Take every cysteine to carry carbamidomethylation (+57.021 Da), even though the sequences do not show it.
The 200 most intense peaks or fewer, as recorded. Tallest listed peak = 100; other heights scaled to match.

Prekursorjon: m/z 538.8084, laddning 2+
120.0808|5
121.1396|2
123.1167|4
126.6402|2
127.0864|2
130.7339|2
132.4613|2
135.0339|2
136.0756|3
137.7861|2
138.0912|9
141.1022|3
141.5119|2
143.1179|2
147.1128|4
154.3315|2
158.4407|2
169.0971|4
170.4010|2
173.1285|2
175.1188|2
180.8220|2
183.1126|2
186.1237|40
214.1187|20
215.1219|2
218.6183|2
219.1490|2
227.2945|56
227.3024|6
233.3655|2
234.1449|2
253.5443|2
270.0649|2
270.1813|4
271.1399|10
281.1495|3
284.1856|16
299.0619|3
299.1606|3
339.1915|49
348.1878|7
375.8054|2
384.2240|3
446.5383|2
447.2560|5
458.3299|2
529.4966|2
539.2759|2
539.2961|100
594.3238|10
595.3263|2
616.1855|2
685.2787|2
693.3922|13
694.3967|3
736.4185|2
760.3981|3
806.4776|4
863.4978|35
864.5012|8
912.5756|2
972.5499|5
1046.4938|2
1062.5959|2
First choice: NVGLVFVNSK - near certain
Calculated mass: 1075.6026 Da
Mass error: -0.3 ppm
Share of listed intensity explained: 35%
Backbone bonds with an ion: 8 of 9
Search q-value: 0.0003
Protein match: Mineralization regulator ANKH (ANKH, Q9HCJ1)
Location: 71-80
Observed mass: 1075.602 Da
Residues the ladder does not order: N1-V2
Peak assignments:
- a2, 186.1237
- y8, 863.4978
- b2, 214.1187
- y6, 693.3922
- y5, 594.3238
- b3, 271.1399
- y8 isotope, 864.5012
- y3, 348.1878
- y4, 447.2560
- imm. F, 120.0808
- y7, 806.4776
- internal VGL, 270.1813
- y1, 147.1128
- y6 isotope, 694.3967
- b4, 384.2240
- b2 isotope, 215.1219
- y5 isotope, 595.3263
- y2, 234.1449

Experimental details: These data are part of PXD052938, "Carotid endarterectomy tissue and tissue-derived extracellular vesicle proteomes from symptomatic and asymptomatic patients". The origin of the sample is Homo sapiens. The proteins underwent trypsin digestion. Precursors were fragmented using HCD; instrument: Orbitrap Exploris 480.